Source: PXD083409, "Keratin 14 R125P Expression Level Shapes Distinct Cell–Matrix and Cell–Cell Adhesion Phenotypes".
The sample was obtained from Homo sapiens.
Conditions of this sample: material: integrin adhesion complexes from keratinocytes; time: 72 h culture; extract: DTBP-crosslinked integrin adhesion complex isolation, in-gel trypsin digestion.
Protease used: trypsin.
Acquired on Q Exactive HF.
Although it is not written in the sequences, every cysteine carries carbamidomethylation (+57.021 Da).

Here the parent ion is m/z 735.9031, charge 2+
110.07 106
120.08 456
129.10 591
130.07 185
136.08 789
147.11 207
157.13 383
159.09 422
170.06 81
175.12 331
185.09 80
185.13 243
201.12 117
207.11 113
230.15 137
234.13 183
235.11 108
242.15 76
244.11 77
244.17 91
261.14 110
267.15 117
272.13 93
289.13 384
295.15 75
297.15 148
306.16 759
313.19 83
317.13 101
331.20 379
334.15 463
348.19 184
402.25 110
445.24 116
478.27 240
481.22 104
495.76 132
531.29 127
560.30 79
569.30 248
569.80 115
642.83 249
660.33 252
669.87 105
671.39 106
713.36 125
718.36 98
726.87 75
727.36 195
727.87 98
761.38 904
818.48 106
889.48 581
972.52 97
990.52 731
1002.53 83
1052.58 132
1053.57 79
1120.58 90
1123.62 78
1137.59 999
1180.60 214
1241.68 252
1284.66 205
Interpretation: AIYAYALQVFPSK
Reliability: firm
PTMs: none
Chemical formula: C72H107N15O18
Monoisotopic mass: 1469.7919 Da
Precursor mass error: -0.1 ppm
Intensity explained: 26%
Cleavages seen: 7 of 12
Protein: Pre-mRNA-processing factor 6 (PRPF6, O94906)
Location: 561-573
Taxon: Homo sapiens
Measured neutral mass: 1469.792 Da
Labelled peaks: 120.08 imm(F); 129.10 y1-H2O+; 136.08 imm(Y); 147.11 y1+; 157.13 a2+; 185.13 b2+; 313.19 y3-H2O+; 331.20 y3+; 348.19 b3+; 478.27 y4+; 818.48 y7+; 1052.58 y9+; 1123.62 y10+